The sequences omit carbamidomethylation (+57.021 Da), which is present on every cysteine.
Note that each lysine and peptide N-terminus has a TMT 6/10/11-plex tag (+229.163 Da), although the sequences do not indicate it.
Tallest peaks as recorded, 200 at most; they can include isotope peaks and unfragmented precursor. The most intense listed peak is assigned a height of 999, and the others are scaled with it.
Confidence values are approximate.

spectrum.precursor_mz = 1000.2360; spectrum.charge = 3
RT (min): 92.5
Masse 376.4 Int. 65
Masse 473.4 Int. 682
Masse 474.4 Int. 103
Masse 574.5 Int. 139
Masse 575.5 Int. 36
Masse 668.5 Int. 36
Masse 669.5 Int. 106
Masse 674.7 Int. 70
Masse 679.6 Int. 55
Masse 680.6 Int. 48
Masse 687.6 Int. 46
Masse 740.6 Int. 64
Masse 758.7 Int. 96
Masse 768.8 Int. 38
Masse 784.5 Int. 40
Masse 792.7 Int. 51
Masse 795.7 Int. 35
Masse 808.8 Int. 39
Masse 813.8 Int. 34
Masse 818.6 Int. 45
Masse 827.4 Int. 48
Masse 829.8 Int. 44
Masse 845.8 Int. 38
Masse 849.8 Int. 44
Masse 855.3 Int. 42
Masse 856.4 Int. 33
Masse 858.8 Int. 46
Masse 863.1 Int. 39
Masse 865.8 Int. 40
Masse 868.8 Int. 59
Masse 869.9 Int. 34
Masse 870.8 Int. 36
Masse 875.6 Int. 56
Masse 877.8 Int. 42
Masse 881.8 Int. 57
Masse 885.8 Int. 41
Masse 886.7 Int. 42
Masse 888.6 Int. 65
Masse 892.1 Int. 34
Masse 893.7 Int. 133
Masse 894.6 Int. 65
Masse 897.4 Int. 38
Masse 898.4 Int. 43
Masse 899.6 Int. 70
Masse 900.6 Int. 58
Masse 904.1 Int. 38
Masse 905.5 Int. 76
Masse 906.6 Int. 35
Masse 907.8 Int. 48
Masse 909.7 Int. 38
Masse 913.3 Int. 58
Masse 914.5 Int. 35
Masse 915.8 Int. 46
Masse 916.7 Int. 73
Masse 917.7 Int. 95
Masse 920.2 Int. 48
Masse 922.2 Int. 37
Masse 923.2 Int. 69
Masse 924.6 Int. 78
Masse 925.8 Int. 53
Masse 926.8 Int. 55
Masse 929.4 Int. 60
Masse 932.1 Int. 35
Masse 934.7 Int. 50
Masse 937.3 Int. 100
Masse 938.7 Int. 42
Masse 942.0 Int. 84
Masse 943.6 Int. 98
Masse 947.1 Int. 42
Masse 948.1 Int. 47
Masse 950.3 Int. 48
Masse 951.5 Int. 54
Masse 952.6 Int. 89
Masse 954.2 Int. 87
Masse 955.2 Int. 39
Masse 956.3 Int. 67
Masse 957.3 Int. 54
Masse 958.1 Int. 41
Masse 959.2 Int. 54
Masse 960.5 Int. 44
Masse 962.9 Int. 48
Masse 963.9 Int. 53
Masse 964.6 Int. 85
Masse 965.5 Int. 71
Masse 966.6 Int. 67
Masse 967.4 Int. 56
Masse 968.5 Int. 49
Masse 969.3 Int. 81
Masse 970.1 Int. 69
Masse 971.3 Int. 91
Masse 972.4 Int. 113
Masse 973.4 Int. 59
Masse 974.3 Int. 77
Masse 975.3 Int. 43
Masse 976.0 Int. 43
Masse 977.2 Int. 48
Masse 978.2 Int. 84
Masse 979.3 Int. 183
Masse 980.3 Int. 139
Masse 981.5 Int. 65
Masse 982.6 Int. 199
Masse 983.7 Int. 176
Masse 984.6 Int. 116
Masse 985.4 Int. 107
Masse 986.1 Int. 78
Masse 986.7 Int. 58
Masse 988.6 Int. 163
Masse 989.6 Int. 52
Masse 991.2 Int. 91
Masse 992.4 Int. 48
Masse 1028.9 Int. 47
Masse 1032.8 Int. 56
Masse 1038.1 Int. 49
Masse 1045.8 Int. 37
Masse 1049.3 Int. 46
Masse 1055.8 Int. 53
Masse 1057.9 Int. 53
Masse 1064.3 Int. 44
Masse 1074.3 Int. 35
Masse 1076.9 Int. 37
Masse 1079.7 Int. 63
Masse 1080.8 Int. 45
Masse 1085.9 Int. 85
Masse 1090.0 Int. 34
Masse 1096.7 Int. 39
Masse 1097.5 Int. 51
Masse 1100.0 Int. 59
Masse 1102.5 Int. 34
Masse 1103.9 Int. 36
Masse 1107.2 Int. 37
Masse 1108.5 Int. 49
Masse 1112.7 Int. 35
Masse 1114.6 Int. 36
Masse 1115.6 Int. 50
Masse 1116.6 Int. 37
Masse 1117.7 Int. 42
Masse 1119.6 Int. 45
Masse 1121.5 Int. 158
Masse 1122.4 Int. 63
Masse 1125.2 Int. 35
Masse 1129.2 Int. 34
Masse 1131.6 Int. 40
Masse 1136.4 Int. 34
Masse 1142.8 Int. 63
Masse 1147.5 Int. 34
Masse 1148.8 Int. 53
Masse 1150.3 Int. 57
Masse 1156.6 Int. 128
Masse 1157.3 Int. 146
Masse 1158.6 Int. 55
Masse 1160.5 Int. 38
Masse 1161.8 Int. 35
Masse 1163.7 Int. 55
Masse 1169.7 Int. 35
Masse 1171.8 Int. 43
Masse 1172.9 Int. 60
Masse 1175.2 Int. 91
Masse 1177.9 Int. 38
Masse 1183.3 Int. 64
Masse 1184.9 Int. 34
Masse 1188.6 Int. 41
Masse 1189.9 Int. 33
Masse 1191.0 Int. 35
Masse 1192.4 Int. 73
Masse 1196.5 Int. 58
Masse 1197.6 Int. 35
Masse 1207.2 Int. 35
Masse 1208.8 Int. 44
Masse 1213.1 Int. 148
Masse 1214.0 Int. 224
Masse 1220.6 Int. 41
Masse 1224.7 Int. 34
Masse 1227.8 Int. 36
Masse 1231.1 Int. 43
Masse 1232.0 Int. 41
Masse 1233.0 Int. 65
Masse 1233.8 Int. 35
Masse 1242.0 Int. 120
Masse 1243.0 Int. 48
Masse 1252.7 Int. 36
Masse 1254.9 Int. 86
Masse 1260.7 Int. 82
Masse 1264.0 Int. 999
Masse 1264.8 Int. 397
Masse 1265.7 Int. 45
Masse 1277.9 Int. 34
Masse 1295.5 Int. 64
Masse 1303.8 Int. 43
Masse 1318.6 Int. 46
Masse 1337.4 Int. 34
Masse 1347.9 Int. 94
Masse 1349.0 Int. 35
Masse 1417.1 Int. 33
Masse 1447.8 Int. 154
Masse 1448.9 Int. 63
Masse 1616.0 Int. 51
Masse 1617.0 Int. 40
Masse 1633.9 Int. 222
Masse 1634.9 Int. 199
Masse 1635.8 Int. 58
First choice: ENLATFNEEGISVPVILGGAALTPK (0.90)
Elemental formula: C130[13C]8H226N30[15N]2O41; Error: +2.3 ppm; Bond coverage: 10 of 24; Precursor neutral mass: 2997.686 Da
Annotated peaks:
* 1264.0 = y23^2 or b23^2
* 473.4 = y2
* 1633.9 = b13
* 1634.9 = b13+i
* 1121.5 = y20^2 or b20^2
* 1447.8 = b11
* 1213.1 = b22^2
* 574.5 = y3
* 1156.6 = b21^2
* 972.4 = b16^2
* 669.5 = y4-H2O
* 474.4 = y2+i
* 943.6 = y8
* 1347.9 = y12-H2O
* 1254.9 = b23-H2O^2 or y23-H2O^2
* 1085.9 = b19^2
* 1260.7 = b9-NH3
* 905.5 = b6
* 376.4 = y1
* 1448.9 = b11+i
* 575.5 = y3+i
* 1349.0 = y12-H2O+i

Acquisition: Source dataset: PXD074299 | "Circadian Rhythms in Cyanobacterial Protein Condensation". Source organism: Synechococcus elongatus PCC 7942 = FACHB-805. Conditions of this sample: strain: PCC 7942; time: dawn; extract: insoluble pellet fraction. The peptides result from digestion with trypsin. Instrument = Orbitrap Fusion Lumos; fragmentation = CID. The fragment scans are low resolution (about ±0.5 m/z).